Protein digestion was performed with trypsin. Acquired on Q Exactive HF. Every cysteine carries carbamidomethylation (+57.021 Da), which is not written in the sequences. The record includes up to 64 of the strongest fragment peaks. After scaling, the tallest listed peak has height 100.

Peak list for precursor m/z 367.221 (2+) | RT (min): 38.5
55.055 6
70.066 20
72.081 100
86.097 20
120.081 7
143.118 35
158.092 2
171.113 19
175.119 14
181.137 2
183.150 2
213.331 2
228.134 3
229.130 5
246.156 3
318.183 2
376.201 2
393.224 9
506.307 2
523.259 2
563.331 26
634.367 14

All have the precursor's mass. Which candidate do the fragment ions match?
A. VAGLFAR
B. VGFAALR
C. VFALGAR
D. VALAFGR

(A)
Matched fragment ions of the b and y series: 8 for A, 2 for B, 4 for C and 4 for D.

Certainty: secure
Fragment matches: 72.081 Imm-V | 86.097 Imm-L/I | 120.081 Imm-F | 143.118 a2 | 158.092 y1-NH3 | 171.113 b2 | 175.119 y1 | 228.134 b3 | 229.130 y2-NH3 | 246.156 y2 | 318.183 int GLF | 376.201 y3-NH3 | 393.224 y3 | 506.307 y4 | 563.331 y5 | 634.367 y6